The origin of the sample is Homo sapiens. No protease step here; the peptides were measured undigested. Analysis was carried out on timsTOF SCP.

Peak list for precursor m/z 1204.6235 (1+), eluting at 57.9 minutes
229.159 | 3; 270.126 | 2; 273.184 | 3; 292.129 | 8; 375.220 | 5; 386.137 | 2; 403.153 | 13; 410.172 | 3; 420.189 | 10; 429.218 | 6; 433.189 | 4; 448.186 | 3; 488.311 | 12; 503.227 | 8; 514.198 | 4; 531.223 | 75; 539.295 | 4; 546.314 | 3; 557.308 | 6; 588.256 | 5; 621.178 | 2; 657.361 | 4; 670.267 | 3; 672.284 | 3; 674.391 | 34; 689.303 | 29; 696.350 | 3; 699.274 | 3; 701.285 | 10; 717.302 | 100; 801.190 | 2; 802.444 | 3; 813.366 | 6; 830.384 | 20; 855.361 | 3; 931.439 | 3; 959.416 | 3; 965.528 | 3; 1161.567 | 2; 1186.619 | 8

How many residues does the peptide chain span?
Residue count: 9.

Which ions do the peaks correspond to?
y3 +EKV: 375.22
y4 +L: 488.31
y5 +W: 674.39
y6 +Q: 802.44
y7 +Y: 965.53
b3 +[Gln->pyro-Glu]-QQY: 403.15
b4 +Q: 531.22
b5 +W: 717.30
b6 +L: 830.38
b7 +E: 959.42
y5-NH3: 657.36
b4-NH3: 514.20
b5-H2O: 699.27
b6-NH3: 813.37
a4: 503.23
a5: 689.30
a7: 931.44
precursor-H2O: 1186.62
int(QY): 292.13
int(QYQ): 420.19
int(WLE): 429.22
int(WLEK): 557.31

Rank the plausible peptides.
1. [Gln->pyro-Glu]-QQYQWLEKV | 0.99

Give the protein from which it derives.
Proteasome assembly chaperone 1 (PSMG1, O95456), residues 145 to 153.

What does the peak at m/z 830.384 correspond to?
The m/z 830.384 peak is b6, meaning the first 6 residues (QQYQWL), charge 1+.

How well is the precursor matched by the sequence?
m/z (calc) = 1204.5997; error = +19.8 ppm.

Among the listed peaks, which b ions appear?
b3, b4, b5, b6 and b7.